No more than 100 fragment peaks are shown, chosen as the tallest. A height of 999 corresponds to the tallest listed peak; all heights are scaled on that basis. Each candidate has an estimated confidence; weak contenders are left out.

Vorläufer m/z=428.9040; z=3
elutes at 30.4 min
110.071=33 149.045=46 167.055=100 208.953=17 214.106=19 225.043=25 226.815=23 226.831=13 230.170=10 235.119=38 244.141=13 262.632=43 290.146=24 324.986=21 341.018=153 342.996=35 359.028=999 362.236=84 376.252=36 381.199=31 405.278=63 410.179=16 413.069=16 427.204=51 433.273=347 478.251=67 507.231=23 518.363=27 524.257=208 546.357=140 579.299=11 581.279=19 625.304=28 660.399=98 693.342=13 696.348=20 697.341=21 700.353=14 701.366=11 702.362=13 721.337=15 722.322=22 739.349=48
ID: [+304.2071]-GAINTPHS[+27.9949]R
Posterior probability: 85%
Alternative assignments: other, 15%
Mods: a TMTpro tag on the N-terminus and formylation on S8 | Elemental formula: C48[13C]7H90N16[15N]2O17 | Monoisotopic mass: 1283.6907 Da | Precursor error: -0.4 ppm | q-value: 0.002 | Taxon: Bdellovibrio bacteriovorus | Observed mass: 1283.690 Da
Explained peaks: {"110.071": "immonium H", "214.106": "y3 2+", "235.119": "int PH", "262.632": "y4 2+", "290.146": "y2", "362.236": "b1", "405.278": "a2", "410.179": "y3-NH3", "427.204": "y3", "433.273": "b2", "507.231": "y4-NH3", "518.363": "a3", "524.257": "y4", "546.357": "b3", "625.304": "y5", "660.399": "b4", "721.337": "y6-H2O", "722.322": "y6-NH3", "739.349": "y6"}

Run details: Proteolysis was carried out with trypsin. Instrument used: Orbitrap Fusion Lumos.